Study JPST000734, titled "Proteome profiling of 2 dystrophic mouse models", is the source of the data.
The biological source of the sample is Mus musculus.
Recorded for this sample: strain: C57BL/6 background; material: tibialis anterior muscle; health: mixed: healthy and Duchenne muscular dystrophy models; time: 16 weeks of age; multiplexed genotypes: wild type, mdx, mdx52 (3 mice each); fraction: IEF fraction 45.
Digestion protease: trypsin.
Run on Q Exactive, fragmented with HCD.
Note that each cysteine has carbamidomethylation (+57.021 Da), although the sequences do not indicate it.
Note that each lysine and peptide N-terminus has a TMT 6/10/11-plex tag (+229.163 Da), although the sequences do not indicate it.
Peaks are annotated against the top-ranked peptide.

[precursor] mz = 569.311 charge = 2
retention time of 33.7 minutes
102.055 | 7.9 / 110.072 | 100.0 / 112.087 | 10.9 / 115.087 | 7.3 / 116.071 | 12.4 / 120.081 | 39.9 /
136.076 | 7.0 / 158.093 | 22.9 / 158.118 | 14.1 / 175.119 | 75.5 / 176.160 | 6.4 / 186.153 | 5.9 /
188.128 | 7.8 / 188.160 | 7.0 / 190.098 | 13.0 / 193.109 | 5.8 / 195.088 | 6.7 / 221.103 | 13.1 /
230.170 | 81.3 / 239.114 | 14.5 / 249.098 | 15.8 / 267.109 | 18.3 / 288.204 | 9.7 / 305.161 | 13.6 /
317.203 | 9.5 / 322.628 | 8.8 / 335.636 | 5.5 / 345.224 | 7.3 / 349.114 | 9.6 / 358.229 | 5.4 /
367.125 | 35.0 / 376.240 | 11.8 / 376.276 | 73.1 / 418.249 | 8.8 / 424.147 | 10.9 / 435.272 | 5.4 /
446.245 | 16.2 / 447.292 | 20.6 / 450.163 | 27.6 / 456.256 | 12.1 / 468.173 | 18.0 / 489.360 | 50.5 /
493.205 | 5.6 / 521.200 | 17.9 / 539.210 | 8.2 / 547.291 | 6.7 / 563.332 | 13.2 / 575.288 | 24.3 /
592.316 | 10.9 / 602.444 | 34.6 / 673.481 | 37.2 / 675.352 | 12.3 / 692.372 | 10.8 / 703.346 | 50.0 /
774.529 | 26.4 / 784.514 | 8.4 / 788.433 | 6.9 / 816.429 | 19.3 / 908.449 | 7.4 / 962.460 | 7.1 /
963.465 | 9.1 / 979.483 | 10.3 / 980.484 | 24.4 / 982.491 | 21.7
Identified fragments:
102.055 immonium E
112.087 immonium R-NH3
120.081 immonium F
158.093 y1-NH3
175.119 y1
230.170 whole tag
305.161 y2-NH3
317.203 b1
418.249 a2
435.272 y3
446.245 b2
547.291 a3
563.332 y4
575.288 b3
675.352 y5-NH3
692.372 y5
703.346 b4
788.433 a5
816.429 b5
Suggested sequence: SEEQLFR, probability 99%
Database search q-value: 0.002; From protein: Protein O-mannosyl-transferase TMTC4 (Tmtc4, Q8BG19); Protein positions: 466-472; Taxon: Mus musculus